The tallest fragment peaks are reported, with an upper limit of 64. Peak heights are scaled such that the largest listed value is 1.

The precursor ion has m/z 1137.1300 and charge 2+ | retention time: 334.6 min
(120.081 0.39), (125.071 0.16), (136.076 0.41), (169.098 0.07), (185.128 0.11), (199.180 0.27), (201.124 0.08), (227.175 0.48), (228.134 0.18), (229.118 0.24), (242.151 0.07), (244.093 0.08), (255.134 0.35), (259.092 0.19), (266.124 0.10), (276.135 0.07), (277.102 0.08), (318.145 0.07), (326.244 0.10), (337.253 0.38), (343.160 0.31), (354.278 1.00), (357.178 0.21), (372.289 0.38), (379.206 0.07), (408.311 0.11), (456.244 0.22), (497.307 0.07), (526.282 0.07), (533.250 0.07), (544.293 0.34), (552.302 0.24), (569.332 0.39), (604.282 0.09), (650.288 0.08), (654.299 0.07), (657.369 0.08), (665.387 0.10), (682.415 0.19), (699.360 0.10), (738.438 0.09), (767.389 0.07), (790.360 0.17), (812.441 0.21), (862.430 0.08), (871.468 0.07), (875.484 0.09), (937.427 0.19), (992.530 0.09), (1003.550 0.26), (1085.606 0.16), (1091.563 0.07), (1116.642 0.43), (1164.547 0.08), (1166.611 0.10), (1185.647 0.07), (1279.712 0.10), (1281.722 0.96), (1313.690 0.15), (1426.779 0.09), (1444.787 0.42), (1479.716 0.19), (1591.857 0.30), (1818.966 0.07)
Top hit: IIVENLFYPVTLDVLHQIF (0.99)
Calculated monoisotopic mass: 2272.2507 Da | Share of listed intensity explained: 53% | Species: Homo sapiens | Order taken from the database: P9-V10, T11-L12, D13-V14, H16-F19
Interpreted peaks:
| m/z | ion |
|---|---|
| 120.081 | immonium F |
| 136.076 | immonium Y |
| 199.180 | a2+ |
| 201.124 | int VT |
| 227.175 | b2+ |
| 228.134 | int NL |
| 229.118 | int VE |
| 242.151 | int QI |
| 244.093 | int EN |
| 266.124 | int HQ |
| 326.244 | b3+ |
| 343.160 | int VEN |
| 357.178 | int ENL |
| 456.244 | int IVEN |
| 526.282 | y4-H2O+ |
| 544.293 | y4+ |
| 552.302 | b5-NH3+ |
| 569.332 | b5+ |
| 657.369 | y5+ |
| 665.387 | b6-NH3+ |
| 682.415 | b6+ |
| 871.468 | y7+ |
| 1085.606 | y9+ |
| 1281.722 | y11+ |
| 1426.779 | y12-H2O+ |
| 1444.787 | y12+ |
| 1591.857 | y13+ |
| 1818.966 | y15+ |

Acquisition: The sample is from Homo sapiens. SILAC (light, medium, heavy) labelled cells pulsed with AHA and chased; newly synthesised proteins enriched, some samples eluted at 125 mM and 500 mM steps; LC-MS/MS on Q Exactive. The sample: material: cells; time: 8 h chase. Fragmentation type: HCD.